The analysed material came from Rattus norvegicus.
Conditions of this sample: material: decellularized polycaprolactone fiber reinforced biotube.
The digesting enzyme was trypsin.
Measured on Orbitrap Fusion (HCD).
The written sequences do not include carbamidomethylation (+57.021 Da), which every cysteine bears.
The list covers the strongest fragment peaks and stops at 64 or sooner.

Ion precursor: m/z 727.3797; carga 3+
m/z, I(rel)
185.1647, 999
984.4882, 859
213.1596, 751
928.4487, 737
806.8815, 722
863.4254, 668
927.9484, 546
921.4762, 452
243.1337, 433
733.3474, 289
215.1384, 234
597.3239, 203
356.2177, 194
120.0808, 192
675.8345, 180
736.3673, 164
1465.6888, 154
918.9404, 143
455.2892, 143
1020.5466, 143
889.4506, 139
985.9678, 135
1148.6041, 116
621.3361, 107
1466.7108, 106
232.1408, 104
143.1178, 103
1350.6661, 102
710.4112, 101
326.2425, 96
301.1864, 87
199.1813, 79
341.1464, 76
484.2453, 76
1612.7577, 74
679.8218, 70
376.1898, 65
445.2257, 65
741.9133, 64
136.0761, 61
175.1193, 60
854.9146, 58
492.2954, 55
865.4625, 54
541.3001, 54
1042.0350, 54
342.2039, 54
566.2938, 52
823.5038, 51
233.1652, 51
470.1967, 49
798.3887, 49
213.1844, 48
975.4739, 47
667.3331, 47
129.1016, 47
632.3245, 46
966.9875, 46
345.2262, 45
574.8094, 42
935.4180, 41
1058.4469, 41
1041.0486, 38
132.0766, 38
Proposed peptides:
1) VIIELFDSDQVGKDEFLGR (0.99)
PTMs: none
Monoisotopic mass: 2179.1161 Da
Mass error: +0.5 ppm
Share of listed intensity explained: 81%
Bonds covered: 16 of 18
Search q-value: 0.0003
From protein: Myoferlin (Myof, A0ABK0LPZ8)
Residues: 1211-1229
Neutral mass: 2179.117 Da
Residues whose order the peaks leave open: V1-I2, G12-K13
Annotation: 175.1193 (y1), 232.1408 (y2), 345.2262 (y3), 492.2954 (y4), 621.3361 (y5), 736.3673 (y6), 921.4762 (y8), 1020.5466 (y9), 1148.6041 (y10), 574.8094 (y10++), 632.3245 (y11++), 1350.6661 (y12), 675.8345 (y12++), 1465.6888 (y13), 733.3474 (y13++), 1612.7577 (y14), 806.8815 (y14++), 863.4254 (y15++), 927.9484 (y16++), 984.4882 (y17++), 213.1596 (b2), 326.2425 (b3), 455.2892 (b4), 566.2938 (y10-NH3++), 667.3331 (y12-NH3++), 854.9146 (y15-NH3++), 918.9404 (y16-H2O++), 975.4739 (y17-H2O++), 185.1647 (a2), 215.1384 (int IE-CO), 243.1337 (int IE), 356.2177 (int IIE), 376.1898 (int LFD), 120.0808 (Imm-F), 928.4487 (y16++ isotope)